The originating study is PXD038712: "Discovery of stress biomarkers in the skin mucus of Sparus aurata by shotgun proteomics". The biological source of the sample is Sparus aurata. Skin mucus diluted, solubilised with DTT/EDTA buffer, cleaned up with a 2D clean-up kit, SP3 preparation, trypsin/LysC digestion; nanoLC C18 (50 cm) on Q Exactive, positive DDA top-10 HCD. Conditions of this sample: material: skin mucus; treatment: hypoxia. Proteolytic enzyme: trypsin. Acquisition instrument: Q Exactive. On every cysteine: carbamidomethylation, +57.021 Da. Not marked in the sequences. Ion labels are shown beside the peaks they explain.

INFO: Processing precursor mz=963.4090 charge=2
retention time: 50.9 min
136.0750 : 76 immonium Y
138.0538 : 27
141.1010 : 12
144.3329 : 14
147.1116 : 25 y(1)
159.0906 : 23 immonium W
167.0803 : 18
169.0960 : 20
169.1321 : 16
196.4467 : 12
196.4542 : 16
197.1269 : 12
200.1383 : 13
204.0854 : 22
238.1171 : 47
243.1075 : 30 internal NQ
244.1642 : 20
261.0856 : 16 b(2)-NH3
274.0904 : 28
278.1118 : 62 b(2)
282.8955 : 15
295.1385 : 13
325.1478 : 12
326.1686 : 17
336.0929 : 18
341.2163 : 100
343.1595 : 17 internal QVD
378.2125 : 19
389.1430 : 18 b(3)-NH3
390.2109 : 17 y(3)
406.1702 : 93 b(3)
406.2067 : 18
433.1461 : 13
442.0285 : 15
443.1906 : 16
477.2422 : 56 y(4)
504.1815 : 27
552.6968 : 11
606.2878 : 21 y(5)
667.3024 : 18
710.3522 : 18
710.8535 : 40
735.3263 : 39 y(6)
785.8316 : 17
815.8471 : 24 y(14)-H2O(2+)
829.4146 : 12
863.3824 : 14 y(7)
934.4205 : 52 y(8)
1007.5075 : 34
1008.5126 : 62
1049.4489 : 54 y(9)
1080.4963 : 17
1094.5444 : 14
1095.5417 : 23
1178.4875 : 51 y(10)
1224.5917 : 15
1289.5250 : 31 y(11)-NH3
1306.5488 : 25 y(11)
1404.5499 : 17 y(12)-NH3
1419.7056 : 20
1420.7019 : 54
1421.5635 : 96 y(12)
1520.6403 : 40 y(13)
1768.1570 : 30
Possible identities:
1) YNQVDQEDAQEESGWK (0.99)
Mods: none | Matched intensity: 49% | Bonds covered: 13 of 15 | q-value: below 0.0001 | From protein: Transmembrane 9 superfamily member (tm9sf5, A0A671UZ79) | Position in protein: 324-339 | Taxon: Sparus aurata